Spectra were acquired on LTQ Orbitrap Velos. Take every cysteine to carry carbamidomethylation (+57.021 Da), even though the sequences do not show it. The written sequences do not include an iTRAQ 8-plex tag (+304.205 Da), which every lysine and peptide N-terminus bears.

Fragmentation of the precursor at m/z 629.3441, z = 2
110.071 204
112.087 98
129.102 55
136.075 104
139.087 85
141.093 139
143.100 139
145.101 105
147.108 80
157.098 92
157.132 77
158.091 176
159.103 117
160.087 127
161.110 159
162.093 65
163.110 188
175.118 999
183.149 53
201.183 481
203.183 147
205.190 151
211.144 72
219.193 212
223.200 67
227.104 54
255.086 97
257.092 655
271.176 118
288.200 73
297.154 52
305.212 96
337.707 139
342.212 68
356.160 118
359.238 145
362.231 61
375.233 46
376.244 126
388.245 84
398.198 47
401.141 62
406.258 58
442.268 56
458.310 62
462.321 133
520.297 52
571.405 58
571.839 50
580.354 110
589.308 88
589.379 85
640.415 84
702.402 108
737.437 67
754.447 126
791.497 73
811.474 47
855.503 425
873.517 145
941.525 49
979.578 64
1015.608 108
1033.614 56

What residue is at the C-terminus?
Arginine, i.e. R.

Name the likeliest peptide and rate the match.
TNS[+79.9663]LVAIR (0.99)

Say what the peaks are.
m/z 175.12: y1
m/z 288.20: y2
m/z 359.24: y3
m/z 458.31: y4
m/z 406.26: b1
m/z 520.30: b2
m/z 158.09: y1-NH3
m/z 271.18: y2-NH3
m/z 342.21: y3-NH3
m/z 640.42: y6-H3PO4
m/z 754.45: y7-H3PO4
m/z 589.31: b3-H3PO4
m/z 702.40: b4-H3PO4
m/z 580.35: parent-H3PO4²⁺
m/z 112.09: immonium R-NH3
m/z 305.21: intact tag

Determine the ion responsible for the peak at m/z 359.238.
m/z 359.238, ion y3, the last 3 residues (AIR), charge 1+.

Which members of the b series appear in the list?
b1 and b2.